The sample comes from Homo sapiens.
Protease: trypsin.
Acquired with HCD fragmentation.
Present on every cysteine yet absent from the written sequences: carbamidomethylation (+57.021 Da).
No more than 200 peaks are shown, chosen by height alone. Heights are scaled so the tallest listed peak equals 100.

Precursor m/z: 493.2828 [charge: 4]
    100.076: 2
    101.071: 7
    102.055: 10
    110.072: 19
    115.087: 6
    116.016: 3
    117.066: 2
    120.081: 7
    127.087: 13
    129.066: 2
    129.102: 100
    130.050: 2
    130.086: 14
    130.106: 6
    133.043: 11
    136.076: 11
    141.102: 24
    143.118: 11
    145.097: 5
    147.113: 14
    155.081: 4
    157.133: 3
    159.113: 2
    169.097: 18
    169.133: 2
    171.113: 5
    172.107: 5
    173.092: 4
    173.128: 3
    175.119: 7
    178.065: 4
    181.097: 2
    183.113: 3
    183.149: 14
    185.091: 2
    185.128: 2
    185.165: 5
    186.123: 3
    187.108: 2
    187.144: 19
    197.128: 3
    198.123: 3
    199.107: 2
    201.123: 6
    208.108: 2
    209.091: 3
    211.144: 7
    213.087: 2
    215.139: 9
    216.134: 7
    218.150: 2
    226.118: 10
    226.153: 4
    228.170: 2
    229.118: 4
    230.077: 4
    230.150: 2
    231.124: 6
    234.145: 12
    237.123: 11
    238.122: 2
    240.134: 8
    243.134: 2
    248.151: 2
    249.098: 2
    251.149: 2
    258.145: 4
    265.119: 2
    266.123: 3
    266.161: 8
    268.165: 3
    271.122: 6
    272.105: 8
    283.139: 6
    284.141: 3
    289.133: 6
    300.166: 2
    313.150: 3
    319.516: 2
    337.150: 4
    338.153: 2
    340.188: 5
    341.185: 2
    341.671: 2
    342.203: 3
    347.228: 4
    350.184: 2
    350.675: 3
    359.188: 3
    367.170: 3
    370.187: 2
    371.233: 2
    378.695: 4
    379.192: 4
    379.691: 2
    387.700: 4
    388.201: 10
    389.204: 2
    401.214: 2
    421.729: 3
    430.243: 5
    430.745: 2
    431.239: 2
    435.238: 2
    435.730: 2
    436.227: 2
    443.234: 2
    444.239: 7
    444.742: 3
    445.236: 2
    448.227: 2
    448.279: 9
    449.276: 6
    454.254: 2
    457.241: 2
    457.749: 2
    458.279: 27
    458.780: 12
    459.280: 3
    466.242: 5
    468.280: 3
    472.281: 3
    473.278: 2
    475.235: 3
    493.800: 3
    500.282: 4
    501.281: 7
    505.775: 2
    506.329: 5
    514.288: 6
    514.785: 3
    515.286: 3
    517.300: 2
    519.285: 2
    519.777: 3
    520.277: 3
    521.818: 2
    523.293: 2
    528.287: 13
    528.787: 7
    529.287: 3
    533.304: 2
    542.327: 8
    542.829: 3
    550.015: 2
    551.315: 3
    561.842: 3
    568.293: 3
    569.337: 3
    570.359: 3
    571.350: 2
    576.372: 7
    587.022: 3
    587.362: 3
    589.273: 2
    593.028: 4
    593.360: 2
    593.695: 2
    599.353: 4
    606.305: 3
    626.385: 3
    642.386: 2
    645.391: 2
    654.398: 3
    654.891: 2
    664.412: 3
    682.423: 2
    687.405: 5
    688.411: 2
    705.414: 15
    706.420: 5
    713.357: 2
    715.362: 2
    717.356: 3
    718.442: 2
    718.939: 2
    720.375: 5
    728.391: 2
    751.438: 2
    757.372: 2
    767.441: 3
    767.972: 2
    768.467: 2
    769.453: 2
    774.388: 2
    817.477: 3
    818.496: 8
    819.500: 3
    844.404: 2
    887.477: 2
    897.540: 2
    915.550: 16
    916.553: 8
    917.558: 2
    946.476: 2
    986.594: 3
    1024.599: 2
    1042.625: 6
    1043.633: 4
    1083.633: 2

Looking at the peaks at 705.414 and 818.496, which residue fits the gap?
Observed difference: 113.082. Matching residue: leucine or isoleucine (L/I). Residue mass: 113.084.

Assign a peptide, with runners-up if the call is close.
#1 CKVSNKGLPAPIEKTISK (very high, 99%)

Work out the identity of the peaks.
147.11  y1
234.15  y2
347.23  y3
448.28  y4
576.37  y5
705.41  y6
818.50  y7
915.55  y8
458.28  y8 2+
986.59  y9
1083.63  y10
542.33  y10 2+
289.13  b2
388.20  b3
475.24  b4
238.12  b4 2+
589.27  b5
359.19  b6 2+
774.39  b7
387.70  b7 2+
887.48  b8
444.24  b8 2+
528.29  b10 2+
129.10  y1-H2O
130.09  y1-NH3
216.13  y2-H2O
687.41  y6-H2O
897.54  y8-H2O
449.28  y8-H2O 2+
682.42  y13-H2O 2+
271.12  b2-H2O
272.11  b2-NH3
370.19  b3-H2O
229.12  b4-H2O 2+
350.18  b6-H2O 2+
350.68  b6-NH3 2+
757.37  b7-NH3
378.70  b7-H2O 2+
435.24  b8-H2O 2+
435.73  b8-NH3 2+
519.29  b10-H2O 2+
519.78  b10-NH3 2+
133.04  a1
268.17  int(GLP)
300.17  int(NKG)
340.19  int(PIE)
468.28  int(PIEK)
102.06  imm(E)
130.11  y1-H2O M+1
389.20  b3 M+1
444.74  b8 2+ M+1
458.78  y8 2+ M+1
459.28  y8 2+ M+2
520.28  b10-NH3 2+ M+1
528.79  b10 2+ M+1
529.29  b10 2+ M+2
542.83  y10 2+ M+1
688.41  y6-H2O M+1
706.42  y6 M+1
819.50  y7 M+1
916.55  y8 M+1
917.56  y8 M+2

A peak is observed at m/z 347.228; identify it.
At m/z 347.228 the ion is y3, which denotes the last 3 residues (ISK), charge 1+.

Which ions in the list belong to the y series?
y1, y2, y3, y4, y5, y6, y7, y8, y9 and y10.